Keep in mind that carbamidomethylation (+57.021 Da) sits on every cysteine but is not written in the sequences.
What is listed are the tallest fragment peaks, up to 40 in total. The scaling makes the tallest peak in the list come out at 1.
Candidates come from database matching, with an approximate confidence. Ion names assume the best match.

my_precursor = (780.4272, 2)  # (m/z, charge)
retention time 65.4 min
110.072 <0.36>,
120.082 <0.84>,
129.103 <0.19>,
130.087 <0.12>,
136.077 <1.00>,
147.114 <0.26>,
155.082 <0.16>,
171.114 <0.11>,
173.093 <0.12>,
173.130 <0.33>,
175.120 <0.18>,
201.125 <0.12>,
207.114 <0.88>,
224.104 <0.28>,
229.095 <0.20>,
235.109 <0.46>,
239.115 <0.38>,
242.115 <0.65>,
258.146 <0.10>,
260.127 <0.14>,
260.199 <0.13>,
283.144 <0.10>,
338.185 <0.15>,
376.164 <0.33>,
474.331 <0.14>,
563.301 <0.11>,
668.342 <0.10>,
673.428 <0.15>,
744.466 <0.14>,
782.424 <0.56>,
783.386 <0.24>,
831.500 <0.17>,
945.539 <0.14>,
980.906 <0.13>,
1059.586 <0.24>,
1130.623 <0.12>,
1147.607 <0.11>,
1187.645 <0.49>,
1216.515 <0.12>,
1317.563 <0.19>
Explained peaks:
242.12 b3-H2O
1187.65 y12
147.11 y1
1059.59 y10
129.10 y1-H2O
831.50 y8
155.08 b2-H2O
673.43 y6
744.47 y7
474.33 y4
945.54 y9
260.13 b3
260.20 y2
173.09 b2
1130.62 y11
130.09 y1-NH3
258.15 internal-SIG
Best hit: ATSIGANNSAAQTLLK [0.99]
Mods: none
Theoretical neutral mass: 1558.8315 Da
Bond coverage: 12 of 15
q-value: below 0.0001
Protein's organism: Candida albicans

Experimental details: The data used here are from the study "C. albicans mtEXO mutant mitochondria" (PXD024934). Sample from Candida albicans. Sample details: material: isolated mitochondria; extract: FASP trypsin digest. Cleaved with trypsin. Measured on LTQ Orbitrap Elite (HCD).